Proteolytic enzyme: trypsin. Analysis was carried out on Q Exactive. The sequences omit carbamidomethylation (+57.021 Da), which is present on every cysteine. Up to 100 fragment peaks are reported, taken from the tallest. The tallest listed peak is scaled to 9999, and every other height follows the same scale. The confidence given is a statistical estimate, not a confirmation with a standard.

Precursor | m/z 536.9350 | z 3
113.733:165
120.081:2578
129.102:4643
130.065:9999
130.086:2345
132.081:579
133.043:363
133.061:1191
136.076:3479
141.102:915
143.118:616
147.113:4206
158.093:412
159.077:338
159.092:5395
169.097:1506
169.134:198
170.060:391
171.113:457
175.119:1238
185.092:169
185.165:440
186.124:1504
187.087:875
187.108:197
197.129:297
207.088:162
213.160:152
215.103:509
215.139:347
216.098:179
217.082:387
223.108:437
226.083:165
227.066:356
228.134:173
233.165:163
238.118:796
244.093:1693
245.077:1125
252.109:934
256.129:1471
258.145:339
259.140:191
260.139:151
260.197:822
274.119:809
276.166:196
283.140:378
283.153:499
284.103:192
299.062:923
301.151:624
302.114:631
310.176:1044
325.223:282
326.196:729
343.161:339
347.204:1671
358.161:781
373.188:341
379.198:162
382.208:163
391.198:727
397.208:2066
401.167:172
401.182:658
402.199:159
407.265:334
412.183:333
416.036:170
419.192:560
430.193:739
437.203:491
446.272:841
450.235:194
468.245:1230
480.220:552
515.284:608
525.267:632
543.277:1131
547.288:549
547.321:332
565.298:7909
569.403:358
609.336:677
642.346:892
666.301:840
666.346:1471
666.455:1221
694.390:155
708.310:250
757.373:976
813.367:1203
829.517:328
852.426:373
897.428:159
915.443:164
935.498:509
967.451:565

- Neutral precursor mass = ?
  The expression (m/z − 1.00728) × 3 evaluates to 1607.783 Da.

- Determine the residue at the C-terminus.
  Lysine [K].

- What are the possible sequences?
  GKDEIVDWTPASYK
Confidence: 99%

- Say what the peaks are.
  129.102 = y1-H2O | 130.086 = y1-NH3 | 136.076 = imm. Y | 147.113 = y1 | 159.077 = AS internal | 159.092 = imm. W | 169.097 = b2-NH3 | 185.165 = IV-CO internal | 186.124 = b2 | 187.108 = VD-CO internal | 207.088 = b4-NH3^2 | 213.160 = IV internal | 215.103 = VD internal | 217.082 = DE-CO internal | 227.066 = DE-H2O internal | 238.118 = PAS-H2O internal | 245.077 = DE internal | 256.129 = PAS internal | 274.119 = DW-CO internal | 283.140 = b3-H2O | 283.153 = y5^2 | 301.151 = b3 | 302.114 = DW internal | 310.176 = y2 | 358.161 = DEI internal | 379.198 = y3-H2O | 397.208 = y3 | 401.182 = VDW internal | 402.199 = a4 | 412.183 = b4-H2O | 419.192 = PASY internal | 430.193 = b4 | 450.235 = y4-H2O | 468.245 = y4 | 515.284 = a5 | 525.267 = b5-H2O | 543.277 = b5 | 547.288 = y5-H2O | 565.298 = y5 | 642.346 = b6 | 666.346 = y6 | 757.373 = b7 | 852.426 = y7 | 967.451 = y8

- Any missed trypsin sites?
  Number missed: 1, directly after K2.

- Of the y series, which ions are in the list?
  y1, y2, y3, y4, y5, y6, y7 and y8.

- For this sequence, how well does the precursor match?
  The expected m/z is 536.9350, making the error 0.0 ppm.

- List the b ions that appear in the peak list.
  b2, b3, b4, b5, b6 and b7.